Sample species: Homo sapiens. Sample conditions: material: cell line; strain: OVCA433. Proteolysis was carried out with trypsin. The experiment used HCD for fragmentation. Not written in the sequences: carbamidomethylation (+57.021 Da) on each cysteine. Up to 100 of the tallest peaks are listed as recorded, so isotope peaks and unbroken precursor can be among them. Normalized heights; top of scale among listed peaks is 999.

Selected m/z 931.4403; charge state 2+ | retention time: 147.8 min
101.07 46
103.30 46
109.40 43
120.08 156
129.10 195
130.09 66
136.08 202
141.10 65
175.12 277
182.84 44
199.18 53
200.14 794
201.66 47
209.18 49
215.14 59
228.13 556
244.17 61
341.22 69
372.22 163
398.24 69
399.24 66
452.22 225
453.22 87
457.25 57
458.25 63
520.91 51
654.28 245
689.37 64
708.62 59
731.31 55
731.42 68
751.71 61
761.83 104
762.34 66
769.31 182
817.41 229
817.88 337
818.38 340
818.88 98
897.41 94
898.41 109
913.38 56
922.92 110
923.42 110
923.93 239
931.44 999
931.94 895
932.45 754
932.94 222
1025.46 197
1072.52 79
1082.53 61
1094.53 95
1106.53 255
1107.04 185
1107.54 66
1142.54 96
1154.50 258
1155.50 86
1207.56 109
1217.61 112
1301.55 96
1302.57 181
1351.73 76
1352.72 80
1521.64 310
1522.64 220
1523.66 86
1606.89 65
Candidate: NIIGYFEQKDSDNYR
P(correct): 0.99
Monoisotopic mass: 1860.8642 Da | Explained intensity: 60% | Bond coverage: 10 of 14 | Precursor neutral mass: 1860.866 Da | Order not shown by the fragments: N1-I2, Y5-F6, S11-D12, N13-Y14
Assigned peaks: immonium Q = 101.07; immonium F = 120.08; immonium Y = 136.08; y1 = 175.12; a2 = 200.14; b2 = 228.13; b3 = 341.22; b4 = 398.24; y3 = 452.22; y3+i = 453.22; y5 = 654.28; y6 = 769.31; y13²⁺ = 817.88; y13²⁺+i = 818.38; y7 = 897.41; precursor-NH3²⁺ = 922.92; precursor-NH3²⁺+i = 923.42; precursor-NH3²⁺+2i = 923.93; precursor²⁺ = 931.44; precursor²⁺+i = 931.94; y8 = 1025.46; y9 = 1154.50; y9+i = 1155.50; y12 = 1521.64; y12+i = 1522.64